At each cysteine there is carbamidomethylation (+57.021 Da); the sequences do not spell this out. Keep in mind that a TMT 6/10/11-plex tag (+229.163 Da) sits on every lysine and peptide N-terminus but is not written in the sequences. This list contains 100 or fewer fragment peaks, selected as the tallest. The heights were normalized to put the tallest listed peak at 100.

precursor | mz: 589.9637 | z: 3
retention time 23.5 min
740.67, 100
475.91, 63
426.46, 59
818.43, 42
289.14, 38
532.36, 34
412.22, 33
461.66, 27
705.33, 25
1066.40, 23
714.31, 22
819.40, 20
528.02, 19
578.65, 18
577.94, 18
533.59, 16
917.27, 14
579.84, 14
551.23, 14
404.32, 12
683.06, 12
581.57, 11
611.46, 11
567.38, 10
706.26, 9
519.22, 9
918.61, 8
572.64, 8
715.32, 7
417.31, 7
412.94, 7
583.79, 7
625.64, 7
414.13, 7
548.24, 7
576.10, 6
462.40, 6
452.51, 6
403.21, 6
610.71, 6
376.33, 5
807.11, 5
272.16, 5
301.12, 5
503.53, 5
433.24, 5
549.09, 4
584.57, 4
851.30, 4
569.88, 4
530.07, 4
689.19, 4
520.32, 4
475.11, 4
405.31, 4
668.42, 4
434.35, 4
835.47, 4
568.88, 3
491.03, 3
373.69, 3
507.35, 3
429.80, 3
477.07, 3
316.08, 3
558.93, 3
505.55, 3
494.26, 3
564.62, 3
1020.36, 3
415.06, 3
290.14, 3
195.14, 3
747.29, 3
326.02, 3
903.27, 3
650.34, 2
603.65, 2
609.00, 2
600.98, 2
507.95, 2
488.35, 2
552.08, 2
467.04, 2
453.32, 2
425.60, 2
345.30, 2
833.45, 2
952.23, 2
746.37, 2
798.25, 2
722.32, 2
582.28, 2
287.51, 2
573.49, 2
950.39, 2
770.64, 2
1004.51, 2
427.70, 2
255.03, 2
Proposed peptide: PSHYHVLWDDNR
Estimated confidence: high, 99%
Formula: C77[13C]4H115N22[15N]O22
Calculated monoisotopic mass: 1766.8692 Da
Error: +0.1 ppm
Intensity explained: 54%
Bond coverage: 8 of 11
Marked peaks: 289.14 (y2), 404.32 (y3), 405.31 (y3 isotope), 426.46 (b5++), 475.91 (b6++), 519.22 (y4), 520.32 (y4 isotope), 528.02 (y8++), 532.36 (b7++), 551.23 (b3), 552.08 (b3 isotope), 683.06 (b9++), 705.33 (y5), 706.26 (y5 isotope), 714.31 (b4), 715.32 (b4 isotope), 740.67 (b10++), 818.43 (y6), 819.40 (y6 isotope), 917.27 (y7), 950.39 (b6)

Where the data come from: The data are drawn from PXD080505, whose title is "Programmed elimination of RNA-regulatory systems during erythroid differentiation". Species listed for the study: Homo sapiens and Mus musculus. Sample details: material: sorted blood reticulocytes; method: TMT multiplexed, SPS-MS3 with FAIMS; fraction: BPRP fraction 05. Cleaved with trypsin. The experiment used CID for fragmentation. Low-resolution MS/MS; allow 0.5 m/z on fragment masses.